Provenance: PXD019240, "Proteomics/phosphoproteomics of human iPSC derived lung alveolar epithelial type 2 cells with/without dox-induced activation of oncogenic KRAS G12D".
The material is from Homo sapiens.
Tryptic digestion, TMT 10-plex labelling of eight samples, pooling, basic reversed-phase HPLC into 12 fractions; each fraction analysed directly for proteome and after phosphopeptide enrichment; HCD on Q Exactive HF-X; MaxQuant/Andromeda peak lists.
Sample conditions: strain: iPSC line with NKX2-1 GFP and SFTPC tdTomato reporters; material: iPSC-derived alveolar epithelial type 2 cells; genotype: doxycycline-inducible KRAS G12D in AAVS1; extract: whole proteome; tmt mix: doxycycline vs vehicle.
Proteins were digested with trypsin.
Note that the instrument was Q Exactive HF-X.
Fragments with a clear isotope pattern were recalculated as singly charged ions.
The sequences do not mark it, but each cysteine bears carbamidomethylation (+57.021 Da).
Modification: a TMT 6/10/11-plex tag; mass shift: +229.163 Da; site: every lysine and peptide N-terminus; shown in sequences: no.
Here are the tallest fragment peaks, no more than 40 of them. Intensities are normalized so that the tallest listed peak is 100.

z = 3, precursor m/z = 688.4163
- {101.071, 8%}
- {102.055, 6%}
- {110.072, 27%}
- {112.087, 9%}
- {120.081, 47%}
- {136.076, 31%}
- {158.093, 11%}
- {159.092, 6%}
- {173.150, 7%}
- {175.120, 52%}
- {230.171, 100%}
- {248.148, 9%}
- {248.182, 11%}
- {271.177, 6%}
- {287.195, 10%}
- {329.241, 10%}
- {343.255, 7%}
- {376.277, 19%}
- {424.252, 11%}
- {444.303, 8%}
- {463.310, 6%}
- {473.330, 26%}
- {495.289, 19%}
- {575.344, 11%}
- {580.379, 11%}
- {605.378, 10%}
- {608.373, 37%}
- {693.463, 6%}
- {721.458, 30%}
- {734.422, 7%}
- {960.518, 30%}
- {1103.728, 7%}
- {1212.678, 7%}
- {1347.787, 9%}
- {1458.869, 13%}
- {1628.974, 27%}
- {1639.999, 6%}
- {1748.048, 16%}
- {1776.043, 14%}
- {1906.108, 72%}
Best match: GHALLILRPEELGFLR - confident
Chemical formula: C93[13C]4H160N25[15N]O23
Monoisotopic mass: 2062.2254 Da
Share of listed intensity explained: 70%
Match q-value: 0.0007
Protein: ATP-dependent RNA helicase DDX18 (DDX18, Q9NVP1)
Species: Homo sapiens
Measured neutral mass: 2062.227 Da
Residues whose order the peaks leave open: I6-R8, P9-E10, L12-G13
Identified fragments:
ion	m/z
immonium E	102.055
immonium H	110.072
immonium R-NH3	112.087
immonium F	120.081
y1-NH3	158.093
y1	175.120
cleaved tag	230.171
b3++	248.148
y2-NH3	271.177
b1	287.195
b2	424.252
b3	495.289
a4	580.379
y5	605.378
b4	608.373
a5	693.463
b5	721.458
y6	734.422
y8	960.518
b8	1103.728
y10-NH3	1212.678
b11	1458.869
b13	1628.974
y14	1639.999
a14	1748.048
b14	1776.043